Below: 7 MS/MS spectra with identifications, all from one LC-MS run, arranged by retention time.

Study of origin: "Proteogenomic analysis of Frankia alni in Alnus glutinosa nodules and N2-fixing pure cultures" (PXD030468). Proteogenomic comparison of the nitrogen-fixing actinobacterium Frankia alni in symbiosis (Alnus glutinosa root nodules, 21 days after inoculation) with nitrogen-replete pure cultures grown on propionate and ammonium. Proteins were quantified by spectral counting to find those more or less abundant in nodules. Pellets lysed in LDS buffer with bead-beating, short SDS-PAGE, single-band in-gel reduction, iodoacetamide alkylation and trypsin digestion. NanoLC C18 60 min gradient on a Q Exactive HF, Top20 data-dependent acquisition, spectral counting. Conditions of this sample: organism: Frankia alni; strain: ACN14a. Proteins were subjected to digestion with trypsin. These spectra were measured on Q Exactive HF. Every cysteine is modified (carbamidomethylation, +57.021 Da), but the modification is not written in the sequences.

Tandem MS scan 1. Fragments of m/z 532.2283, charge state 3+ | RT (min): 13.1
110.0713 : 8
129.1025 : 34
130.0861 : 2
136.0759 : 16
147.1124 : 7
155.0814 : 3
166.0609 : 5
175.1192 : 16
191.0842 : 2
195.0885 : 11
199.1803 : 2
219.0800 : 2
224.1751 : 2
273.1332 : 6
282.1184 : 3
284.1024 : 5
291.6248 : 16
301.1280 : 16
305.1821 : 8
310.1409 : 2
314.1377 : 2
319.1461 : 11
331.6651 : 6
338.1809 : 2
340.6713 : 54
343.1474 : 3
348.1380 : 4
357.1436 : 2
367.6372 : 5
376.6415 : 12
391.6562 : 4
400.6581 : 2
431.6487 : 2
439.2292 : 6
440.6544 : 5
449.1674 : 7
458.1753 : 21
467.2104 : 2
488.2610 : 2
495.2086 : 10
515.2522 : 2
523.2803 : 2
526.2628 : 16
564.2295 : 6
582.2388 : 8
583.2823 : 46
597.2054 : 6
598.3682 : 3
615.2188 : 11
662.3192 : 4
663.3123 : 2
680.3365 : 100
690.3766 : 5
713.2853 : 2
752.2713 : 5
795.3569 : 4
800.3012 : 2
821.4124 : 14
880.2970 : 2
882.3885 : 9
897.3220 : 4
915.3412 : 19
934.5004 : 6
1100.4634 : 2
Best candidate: YHGHSMSDPGSTYR (near certain, 99%)
Formula: C67H95N21O23S
Backbone bonds with an ion: 11 of 13
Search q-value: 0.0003
Neutral mass: 1593.663 Da
Marked peaks: 680.34 is y6; 340.67 is y6²⁺; 583.28 is y5; 458.18 is b8²⁺; 915.34 is b8; 301.13 is b2; 175.12 is y1; 526.26 is y4; 136.08 is immonium Y; 291.62 is b5²⁺; 195.09 is int. HG; 495.21 is b4; 882.39 is y8; 110.07 is immonium H; 582.24 is b5; 449.17 is b8-H2O²⁺; 564.23 is b5-H2O; 331.67 is y6-H2O²⁺; 273.13 is a2; 439.23 is y3; 795.36 is y7; 897.32 is b8-H2O; 662.32 is y6-H2O; 391.66 is b7-H2O²⁺; 348.14 is b6-H2O²⁺; 155.08 is int. PG; 282.12 is int. GHS; 338.18 is y2; 357.14 is b6²⁺; 1100.46 is y10; 467.21 is a4; 191.08 is int. SM-CO; 713.29 is b6; 400.66 is b7²⁺; 219.08 is int. SM; 663.31 is y6-NH3; 800.30 is b7

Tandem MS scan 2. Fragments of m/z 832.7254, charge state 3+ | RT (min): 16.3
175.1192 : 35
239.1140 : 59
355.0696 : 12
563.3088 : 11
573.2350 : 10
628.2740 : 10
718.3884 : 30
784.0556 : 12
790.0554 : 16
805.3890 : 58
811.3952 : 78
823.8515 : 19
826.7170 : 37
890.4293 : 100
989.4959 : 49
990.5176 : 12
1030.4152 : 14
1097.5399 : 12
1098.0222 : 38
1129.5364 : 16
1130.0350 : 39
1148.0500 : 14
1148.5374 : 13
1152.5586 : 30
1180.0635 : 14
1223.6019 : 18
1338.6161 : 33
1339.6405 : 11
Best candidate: HTGVM[+15.9949]VGM[+15.9949]GQKDAYVGDEAQSKR (very likely, 90%)
Formula: C102H166N32O37S2
Backbone bonds with an ion: 9 of 22
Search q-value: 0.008
Neutral mass: 2495.154 Da
Marked peaks: 890.43 is y8; 811.40 is p-CH4SO³⁺; 239.11 is b2; 989.50 is y9; 1130.04 is y21²⁺+i; 826.72 is p-H2O³⁺; 175.12 is y1; 1338.62 is y12; 718.39 is y6; 1152.56 is y10; 1223.60 is y11; 1129.54 is y21²⁺; 1148.05 is y22-CH4SO²⁺; 1180.06 is y22²⁺; 628.27 is b12-H2O²⁺

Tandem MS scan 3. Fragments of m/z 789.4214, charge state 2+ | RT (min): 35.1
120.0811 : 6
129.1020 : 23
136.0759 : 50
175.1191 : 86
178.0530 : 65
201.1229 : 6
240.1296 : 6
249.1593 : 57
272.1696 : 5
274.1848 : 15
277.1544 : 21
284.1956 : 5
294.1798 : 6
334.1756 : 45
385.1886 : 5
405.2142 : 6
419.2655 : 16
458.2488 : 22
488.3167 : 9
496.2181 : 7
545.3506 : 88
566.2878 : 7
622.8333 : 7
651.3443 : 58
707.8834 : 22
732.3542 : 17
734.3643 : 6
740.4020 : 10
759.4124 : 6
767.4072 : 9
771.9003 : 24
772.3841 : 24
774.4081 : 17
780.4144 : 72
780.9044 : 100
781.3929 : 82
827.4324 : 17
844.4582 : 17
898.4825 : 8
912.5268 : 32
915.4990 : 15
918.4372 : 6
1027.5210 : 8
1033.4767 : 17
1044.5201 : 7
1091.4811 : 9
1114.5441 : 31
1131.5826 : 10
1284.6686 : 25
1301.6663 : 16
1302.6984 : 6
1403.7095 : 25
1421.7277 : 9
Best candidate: YIGLSEASPDTIRR (near certain, 99%)
Formula: C68H112N20O23
Backbone bonds with an ion: 8 of 13
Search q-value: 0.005
Neutral mass: 1576.828 Da
Marked peaks: 780.90 is p-NH3²⁺; 545.35 is y4; 175.12 is y1; 780.41 is p-H2O²⁺; 651.34 is y12²⁺; 249.16 is a2; 136.08 is immonium Y; 334.18 is b3; 1114.54 is y10-NH3; 1284.67 is y12-NH3; 1403.71 is b13; 458.25 is y8²⁺; 707.88 is y13²⁺; 277.15 is b2; 827.43 is y7-NH3; 1033.48 is b10; 844.46 is y7; 1301.67 is y12; 915.50 is y8; 740.40 is y6-NH3; 1131.58 is y10; 1027.52 is y9-NH3; 898.48 is y8-NH3; 622.83 is y11²⁺; 566.29 is y10²⁺; 201.12 is int. LS; 734.36 is b7; 284.20 is int. IGL

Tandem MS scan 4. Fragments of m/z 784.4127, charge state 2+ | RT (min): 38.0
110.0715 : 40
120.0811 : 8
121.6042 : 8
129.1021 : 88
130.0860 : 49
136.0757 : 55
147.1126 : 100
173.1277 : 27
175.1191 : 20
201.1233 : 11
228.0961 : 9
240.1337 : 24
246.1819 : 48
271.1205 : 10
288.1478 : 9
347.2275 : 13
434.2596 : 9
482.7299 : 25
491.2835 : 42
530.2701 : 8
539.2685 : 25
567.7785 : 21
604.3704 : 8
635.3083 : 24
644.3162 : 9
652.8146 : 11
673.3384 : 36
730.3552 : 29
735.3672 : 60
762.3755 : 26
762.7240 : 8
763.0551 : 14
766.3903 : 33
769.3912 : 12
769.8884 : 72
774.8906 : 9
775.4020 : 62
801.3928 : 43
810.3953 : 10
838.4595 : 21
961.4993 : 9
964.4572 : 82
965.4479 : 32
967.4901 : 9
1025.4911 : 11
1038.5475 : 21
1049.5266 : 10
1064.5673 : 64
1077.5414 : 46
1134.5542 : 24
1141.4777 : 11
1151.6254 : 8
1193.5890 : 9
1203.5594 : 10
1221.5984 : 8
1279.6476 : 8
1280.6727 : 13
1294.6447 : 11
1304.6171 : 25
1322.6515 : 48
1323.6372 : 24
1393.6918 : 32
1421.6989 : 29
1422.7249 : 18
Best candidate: MREIAEAYLGSTVK (near certain, 99%)
Formula: C68H114N18O22S
Backbone bonds with an ion: 11 of 13
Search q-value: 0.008
Neutral mass: 1566.811 Da
Marked peaks: 147.11 is y1; 129.10 is y1-H2O; 964.46 is b8; 775.40 is p-H2O²⁺; 136.08 is immonium Y; 130.09 is y1-NH3; 1322.65 is b12; 246.18 is y2; 1077.54 is b9; 801.39 is b7; 491.28 is y5; 1421.70 is b13; 730.36 is b6; 173.13 is int. TV-CO; 482.73 is b8²⁺; 539.27 is b9²⁺; 1304.62 is b12-H2O; 1134.55 is b10; 838.46 is y8; 567.78 is b10²⁺; 1038.55 is y10; 347.23 is y3; 1280.67 is y12; 652.81 is b12-H2O²⁺; 201.12 is int. TV; 1294.64 is a12; 271.12 is b2-NH3; 1203.56 is b11-H2O; 1193.59 is a11; 434.26 is y4; 288.15 is b2; 1151.63 is y11; 530.27 is b4; 1221.60 is b11; 604.37 is y6

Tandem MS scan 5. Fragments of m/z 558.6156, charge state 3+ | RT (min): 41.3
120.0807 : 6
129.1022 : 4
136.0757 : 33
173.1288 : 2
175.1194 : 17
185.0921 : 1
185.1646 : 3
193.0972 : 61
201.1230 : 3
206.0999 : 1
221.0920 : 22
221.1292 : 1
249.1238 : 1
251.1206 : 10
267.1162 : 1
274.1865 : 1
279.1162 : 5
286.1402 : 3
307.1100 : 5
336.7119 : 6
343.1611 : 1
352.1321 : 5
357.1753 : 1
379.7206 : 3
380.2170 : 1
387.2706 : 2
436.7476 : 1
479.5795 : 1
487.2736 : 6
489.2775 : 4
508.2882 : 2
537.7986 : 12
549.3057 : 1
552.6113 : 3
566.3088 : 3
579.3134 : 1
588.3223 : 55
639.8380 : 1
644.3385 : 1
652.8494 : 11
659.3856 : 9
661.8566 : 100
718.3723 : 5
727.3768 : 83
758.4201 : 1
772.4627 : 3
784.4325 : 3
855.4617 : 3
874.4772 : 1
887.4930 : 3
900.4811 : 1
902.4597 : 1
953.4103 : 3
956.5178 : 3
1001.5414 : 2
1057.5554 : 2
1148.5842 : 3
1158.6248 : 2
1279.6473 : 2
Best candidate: GYMFTTTAEREIVR (near certain, 99%)
Formula: C73H116N20O23S
Backbone bonds with an ion: 10 of 13
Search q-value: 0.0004
Neutral mass: 1672.825 Da
Marked peaks: 661.86 is y11²⁺; 727.38 is y12²⁺; 193.10 is a2; 588.32 is y10²⁺; 136.08 is immonium Y; 221.09 is b2; 175.12 is y1; 537.80 is y9²⁺; 652.85 is y11-H2O²⁺; 251.12 is int. MF-CO; 120.08 is immonium F; 336.71 is y5²⁺; 487.27 is y8²⁺; 718.37 is y12-H2O²⁺; 352.13 is b3; 279.12 is int. MF; 552.61 is p-H2O³⁺; 956.52 is y8-NH3; 855.46 is y7-NH3; 784.43 is y6-NH3; 387.27 is y3; 1057.56 is y9-NH3; 436.75 is y7²⁺; 579.31 is y10-H2O²⁺; 274.19 is y2; 221.13 is int. FT-CO; 249.12 is int. FT

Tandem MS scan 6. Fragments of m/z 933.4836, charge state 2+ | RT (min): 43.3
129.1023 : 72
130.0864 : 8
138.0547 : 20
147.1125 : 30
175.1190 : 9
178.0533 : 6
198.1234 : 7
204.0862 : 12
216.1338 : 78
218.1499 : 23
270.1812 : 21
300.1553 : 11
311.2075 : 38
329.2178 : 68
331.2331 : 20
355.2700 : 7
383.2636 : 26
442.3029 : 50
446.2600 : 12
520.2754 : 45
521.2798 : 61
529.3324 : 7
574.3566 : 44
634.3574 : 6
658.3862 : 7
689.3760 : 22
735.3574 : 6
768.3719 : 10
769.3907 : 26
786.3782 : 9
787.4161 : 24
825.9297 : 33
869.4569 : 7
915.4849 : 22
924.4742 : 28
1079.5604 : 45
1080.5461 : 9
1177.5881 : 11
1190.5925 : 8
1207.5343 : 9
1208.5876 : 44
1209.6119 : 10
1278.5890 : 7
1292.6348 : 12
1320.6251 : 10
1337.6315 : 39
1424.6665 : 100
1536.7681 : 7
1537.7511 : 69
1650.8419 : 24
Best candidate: SKILSEEFGWDKDLAK (near certain, 99%)
Formula: C85H132N20O27
Backbone bonds with an ion: 12 of 15
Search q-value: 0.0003
Neutral mass: 1864.953 Da
Marked peaks: 1424.67 is y12; 216.13 is b2; 129.10 is y1-H2O; 1537.75 is y13; 329.22 is b3; 442.30 is b4; 1079.56 is y9; 574.36 is y5; 1208.59 is y10; 1337.63 is y11; 311.21 is b3-H2O; 825.93 is y14²⁺; 147.11 is y1; 924.47 is p-H2O²⁺; 769.39 is y13²⁺; 1650.84 is y14; 787.42 is b7; 218.15 is y2; 689.38 is y6; 331.23 is y3; 446.26 is y4; 1292.63 is b11; 1177.59 is b10; 300.16 is int. DLA; 768.37 is b13²⁺; 1320.63 is y11-NH3; 130.09 is y1-NH3; 1190.59 is y10-H2O; 198.12 is b2-H2O; 529.33 is b5; 658.39 is b6; 355.27 is int. KIL

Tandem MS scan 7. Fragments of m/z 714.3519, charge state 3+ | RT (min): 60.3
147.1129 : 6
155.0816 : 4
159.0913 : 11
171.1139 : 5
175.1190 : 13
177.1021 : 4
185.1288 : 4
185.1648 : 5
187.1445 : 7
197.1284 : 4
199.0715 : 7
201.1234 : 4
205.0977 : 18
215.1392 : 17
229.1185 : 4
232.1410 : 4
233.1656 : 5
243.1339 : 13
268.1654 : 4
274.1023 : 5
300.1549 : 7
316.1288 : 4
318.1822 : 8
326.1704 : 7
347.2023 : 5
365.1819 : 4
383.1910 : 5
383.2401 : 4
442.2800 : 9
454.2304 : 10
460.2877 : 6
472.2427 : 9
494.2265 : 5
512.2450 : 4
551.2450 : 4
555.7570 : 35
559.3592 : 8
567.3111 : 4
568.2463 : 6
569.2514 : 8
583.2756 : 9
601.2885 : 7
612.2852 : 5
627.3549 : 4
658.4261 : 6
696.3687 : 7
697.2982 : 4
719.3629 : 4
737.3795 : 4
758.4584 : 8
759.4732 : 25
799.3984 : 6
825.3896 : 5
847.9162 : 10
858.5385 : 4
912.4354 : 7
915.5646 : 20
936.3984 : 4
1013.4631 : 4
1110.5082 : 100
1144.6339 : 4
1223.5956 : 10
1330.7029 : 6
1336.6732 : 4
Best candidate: FGLEGAETLIPGMKEMFDR (near certain, 99%)
Formula: C95H149N23O29S2
Backbone bonds with an ion: 12 of 18
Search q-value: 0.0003
Neutral mass: 2140.034 Da
Marked peaks: 1110.51 is y9; 555.76 is y9²⁺; 205.10 is b2; 215.14 is int. TL; 175.12 is y1; 243.13 is int. LE; 1223.60 is y10; 847.92 is y15²⁺; 318.18 is b3; 300.15 is int. GLE; 912.44 is y16²⁺; 187.14 is int. TL-CO; 568.25 is y4; 171.11 is int. GL; 825.39 is y6; 1013.46 is y8; 268.17 is int. IPG; 697.30 is y5; 177.10 is a2; 155.08 is int. PG; 1336.67 is y11; 719.36 is y12²⁺; 197.13 is int. TL-H2O